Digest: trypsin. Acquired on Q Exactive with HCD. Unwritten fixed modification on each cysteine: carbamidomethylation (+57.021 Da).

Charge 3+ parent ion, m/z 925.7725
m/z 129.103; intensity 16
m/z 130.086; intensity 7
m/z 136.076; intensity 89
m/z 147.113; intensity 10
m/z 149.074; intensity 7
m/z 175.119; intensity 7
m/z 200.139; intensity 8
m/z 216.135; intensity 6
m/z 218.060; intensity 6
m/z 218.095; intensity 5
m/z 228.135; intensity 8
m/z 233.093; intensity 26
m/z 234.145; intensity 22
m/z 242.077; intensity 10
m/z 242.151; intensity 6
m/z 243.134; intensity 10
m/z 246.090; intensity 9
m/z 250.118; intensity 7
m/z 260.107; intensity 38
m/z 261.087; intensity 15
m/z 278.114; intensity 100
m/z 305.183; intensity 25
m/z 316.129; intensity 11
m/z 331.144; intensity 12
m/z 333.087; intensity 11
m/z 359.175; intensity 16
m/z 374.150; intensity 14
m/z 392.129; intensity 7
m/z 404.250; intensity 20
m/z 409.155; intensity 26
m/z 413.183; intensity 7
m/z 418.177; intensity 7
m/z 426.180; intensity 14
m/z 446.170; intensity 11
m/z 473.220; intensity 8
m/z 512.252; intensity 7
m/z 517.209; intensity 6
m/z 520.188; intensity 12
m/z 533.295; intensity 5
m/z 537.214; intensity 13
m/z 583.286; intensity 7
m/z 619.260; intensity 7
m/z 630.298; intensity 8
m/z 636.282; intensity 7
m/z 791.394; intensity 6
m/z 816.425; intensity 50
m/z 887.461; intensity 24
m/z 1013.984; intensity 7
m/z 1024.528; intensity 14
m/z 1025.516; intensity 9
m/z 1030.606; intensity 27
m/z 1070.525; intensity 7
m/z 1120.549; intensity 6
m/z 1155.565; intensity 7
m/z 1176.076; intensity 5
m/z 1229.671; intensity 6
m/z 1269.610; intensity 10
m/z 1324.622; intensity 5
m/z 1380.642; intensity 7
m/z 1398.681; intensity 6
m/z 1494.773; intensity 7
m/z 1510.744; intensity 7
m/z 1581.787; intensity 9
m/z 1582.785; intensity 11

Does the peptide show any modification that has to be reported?
No, none to report.

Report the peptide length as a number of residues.
24 residues.

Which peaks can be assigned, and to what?
278.114  b2
136.076  Imm-Y
816.425  y7
260.107  b2-H2O
409.155  b3
305.183  y3
887.461  y8
234.145  y2
404.250  y4
359.175  MQV internal
129.103  y1-H2O
261.087  b2-NH3
1024.528  y9
374.150  NMQ internal
537.214  b4
331.144  CGI internal
520.188  b4-NH3
446.170  IDCG internal
316.129  WE internal
333.087  DCG internal
1582.785  y14 13C
147.113  y1
1269.610  y11
246.090  NM internal
1581.787  y14
228.135  QV internal
200.139  QV-CO internal
473.220  NMQV internal
583.286  PWEVA internal
1510.744  y13
392.129  b3-NH3
619.260  b5-NH3
1070.525  y19++
1380.642  y12-NH3
636.282  b5
1155.565  y10
250.118  a2
130.086  y1-NH3
413.183  PWE internal
512.252  PWEV internal
1013.984  y18++
791.394  y14++
216.135  y2-H2O
242.151  LQ internal
218.060  CG internal
218.095  NM-CO internal
533.295  y5

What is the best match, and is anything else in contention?
1. YNMQVIDCGIALQNMHAPWEVASK, secure

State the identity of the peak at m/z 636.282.
The ion b5 accounts for m/z 636.282: the first 5 residues (YNMQV), charge 1+.